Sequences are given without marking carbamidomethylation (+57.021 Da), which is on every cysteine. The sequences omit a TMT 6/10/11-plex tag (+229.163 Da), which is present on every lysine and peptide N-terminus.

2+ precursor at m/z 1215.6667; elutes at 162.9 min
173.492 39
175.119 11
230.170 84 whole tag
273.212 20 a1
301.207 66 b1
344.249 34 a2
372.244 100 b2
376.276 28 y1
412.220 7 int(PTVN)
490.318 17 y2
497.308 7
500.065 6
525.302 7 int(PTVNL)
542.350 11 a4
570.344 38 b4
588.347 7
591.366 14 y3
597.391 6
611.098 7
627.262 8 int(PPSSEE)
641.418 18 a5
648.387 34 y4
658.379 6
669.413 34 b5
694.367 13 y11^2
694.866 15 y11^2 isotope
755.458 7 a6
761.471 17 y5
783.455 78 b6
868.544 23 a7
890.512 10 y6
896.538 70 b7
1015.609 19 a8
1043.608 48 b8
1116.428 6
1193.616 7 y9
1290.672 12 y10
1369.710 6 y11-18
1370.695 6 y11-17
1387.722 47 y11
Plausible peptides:
* AAPTVNLFPPSSEELGTNK (99%)
Chemical formula: C103[13C]8H178N24[15N]2O34
Calculated monoisotopic mass: 2429.3208 Da
Explained intensity: 90%
Backbone bonds with an ion: 15 of 18
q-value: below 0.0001
Measured neutral mass: 2429.319 Da
Order taken from the database: P3-T4, S11-E13

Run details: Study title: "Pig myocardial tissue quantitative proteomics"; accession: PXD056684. Organism: Sus scrofa domesticus. Proteins were digested with trypsin. Instrument: Orbitrap Fusion; fragmentation: HCD.